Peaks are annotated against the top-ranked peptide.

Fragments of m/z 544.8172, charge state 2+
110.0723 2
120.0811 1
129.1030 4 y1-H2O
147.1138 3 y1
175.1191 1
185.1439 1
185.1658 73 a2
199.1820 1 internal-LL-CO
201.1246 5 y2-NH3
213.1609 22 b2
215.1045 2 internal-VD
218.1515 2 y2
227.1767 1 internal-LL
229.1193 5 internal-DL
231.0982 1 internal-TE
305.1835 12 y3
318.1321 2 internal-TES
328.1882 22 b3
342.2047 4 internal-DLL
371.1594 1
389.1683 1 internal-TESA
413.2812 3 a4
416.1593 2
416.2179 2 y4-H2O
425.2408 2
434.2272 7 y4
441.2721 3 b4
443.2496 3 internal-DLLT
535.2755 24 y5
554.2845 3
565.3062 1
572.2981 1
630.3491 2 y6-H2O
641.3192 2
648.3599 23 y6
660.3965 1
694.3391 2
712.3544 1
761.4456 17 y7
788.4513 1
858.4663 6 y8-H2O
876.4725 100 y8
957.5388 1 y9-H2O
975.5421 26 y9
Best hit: IVDLLTESAK (confidence 99%)
Theoretical neutral mass: 1087.6125 Da
Matched intensity: 95%
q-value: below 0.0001
Protein match: Adenylosuccinate synthetase (purA, A0A4P6HPE7)
Residues: 31-40
Precursor neutral mass: 1087.620 Da

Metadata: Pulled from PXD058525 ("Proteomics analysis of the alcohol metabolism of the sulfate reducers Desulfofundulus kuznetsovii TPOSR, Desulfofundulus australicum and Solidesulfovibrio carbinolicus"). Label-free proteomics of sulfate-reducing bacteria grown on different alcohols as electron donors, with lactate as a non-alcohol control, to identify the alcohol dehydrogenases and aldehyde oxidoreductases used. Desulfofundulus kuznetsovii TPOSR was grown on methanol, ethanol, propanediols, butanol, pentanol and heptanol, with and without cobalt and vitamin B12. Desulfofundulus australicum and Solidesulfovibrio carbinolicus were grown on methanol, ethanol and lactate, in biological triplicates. The sample: material: cells; genotype: wild type; treatment: electron donor: ethanol; dose: 20 mM; medium: sulfate basal medium with cobalt and vitamin B12; time: mid-exponential phase. Protein digestion was performed with trypsin. Setup: Orbitrap Exploris 480, HCD.